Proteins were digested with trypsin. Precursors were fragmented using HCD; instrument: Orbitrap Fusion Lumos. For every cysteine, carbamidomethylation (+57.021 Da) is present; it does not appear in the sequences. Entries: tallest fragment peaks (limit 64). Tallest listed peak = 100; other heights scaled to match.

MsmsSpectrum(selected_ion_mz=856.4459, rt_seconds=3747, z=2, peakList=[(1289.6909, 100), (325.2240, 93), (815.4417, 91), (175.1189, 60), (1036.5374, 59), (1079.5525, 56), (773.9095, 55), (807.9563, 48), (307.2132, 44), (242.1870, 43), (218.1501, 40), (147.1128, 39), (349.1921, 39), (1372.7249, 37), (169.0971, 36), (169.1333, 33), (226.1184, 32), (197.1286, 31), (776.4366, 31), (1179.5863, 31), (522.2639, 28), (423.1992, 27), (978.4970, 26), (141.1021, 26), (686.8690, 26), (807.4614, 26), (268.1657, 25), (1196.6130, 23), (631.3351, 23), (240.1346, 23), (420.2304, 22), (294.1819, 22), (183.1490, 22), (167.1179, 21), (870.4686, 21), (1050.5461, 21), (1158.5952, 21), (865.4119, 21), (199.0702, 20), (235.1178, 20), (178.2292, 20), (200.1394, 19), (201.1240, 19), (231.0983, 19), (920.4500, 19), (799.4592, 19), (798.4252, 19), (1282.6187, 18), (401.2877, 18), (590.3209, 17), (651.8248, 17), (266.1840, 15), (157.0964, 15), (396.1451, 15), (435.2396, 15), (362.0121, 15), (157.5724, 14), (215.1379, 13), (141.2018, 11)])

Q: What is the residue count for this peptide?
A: 15 residues.

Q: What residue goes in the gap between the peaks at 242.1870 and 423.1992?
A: Gap: 181.0122 | Match: threonine (T) with phosphorylation | Residue mass: 181.0140

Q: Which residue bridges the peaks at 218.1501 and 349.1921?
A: It works out to 131.0420, which fits methionine (M) (residue mass 131.0405).

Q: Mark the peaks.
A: 147.1128 is y1 +K, 218.1501 is y2 +A, 349.1921 is y3 +M, 420.2304 is y4 +A, 815.4417 is y8, 978.4970 is y9 +Y, 1079.5525 is y10 +T, 1289.6909 is y12 +PI, 242.1870 is b2 +KL, 423.1992 is b3 +T(ph), 1179.5863 is b10, 200.1394 is y2-H2O, 201.1240 is y2-NH3, 798.4252 is y8-NH3, 1372.7249 is y13-H3PO4, 686.8690 is y13-H3PO4(2+), 325.2240 is b3-H3PO4, 799.4592 is b7-H3PO4, 807.4614 is prec-H3PO4(2+), 197.1286 is internal-IT-H2O, 215.1379 is internal-IT, 226.1184 is internal-PQ, 807.9563 is prec-H3PO4(2+)+i

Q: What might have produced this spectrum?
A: KLT(ph)PITYPQGLAMAK (confidence 0.99)

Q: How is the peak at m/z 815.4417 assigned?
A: You are looking at y8 at m/z 815.4417, which corresponds to the last 8 residues (PQGLAMAK), charge 1+.

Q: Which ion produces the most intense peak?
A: m/z 1289.6909 is y12: the last 12 residues (PITYPQGLAMAK), charge 1+.